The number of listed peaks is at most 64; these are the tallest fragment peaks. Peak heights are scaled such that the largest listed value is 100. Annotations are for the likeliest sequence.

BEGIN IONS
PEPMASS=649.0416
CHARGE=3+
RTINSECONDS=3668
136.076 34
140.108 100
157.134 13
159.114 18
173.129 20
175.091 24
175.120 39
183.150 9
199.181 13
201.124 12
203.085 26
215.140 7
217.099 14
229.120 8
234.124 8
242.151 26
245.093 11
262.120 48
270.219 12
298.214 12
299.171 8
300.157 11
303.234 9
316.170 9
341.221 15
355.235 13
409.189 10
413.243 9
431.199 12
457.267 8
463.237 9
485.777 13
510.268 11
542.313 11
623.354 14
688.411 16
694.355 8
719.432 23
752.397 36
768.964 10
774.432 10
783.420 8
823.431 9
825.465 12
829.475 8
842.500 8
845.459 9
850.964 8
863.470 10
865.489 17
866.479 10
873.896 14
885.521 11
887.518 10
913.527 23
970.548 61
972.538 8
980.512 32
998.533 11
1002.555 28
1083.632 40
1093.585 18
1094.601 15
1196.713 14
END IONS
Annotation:
175.12,y1
688.41,y6
913.53,y8
457.27,y8^2+
970.55,y9
485.78,y9^2+
1083.63,y10
542.31,y10^2+
1196.71,y11
719.43,y13^2+
768.96,y14^2+
842.50,y15^2+
262.12,b2
409.19,b3
245.09,b2-NH3
845.46,b7-NH3
234.12,a2
341.22,int. VGK[Propionyl]
355.24,int. GK[Propionyl]I
Candidate: FNFVGK[Propionyl]ILGPQGNTIKR (confidence 85%)
Modifications: propionylation on K6 | Molecular formula: C90H145N25O23 | Monoisotopic mass: 1944.0945 Da | Error: +4.3 ppm | Cleavages seen: 9 of 16 | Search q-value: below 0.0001 | Species: Homo sapiens | Observed mass: 1944.103 Da | Residues whose order the peaks leave open: F1-N2, G5-K6, P10-Q11, G12-K16

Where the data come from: Organism: Homo sapiens. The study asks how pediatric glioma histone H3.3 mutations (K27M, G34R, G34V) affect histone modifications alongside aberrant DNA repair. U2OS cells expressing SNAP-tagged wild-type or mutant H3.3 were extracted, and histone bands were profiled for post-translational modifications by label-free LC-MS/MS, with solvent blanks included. Conditions of this sample: strain: U2OS; material: cells (histone gel bands from total extract). The proteins had been digested by trypsin. The instrument was Q Exactive HF, and the fragmentation method was HCD.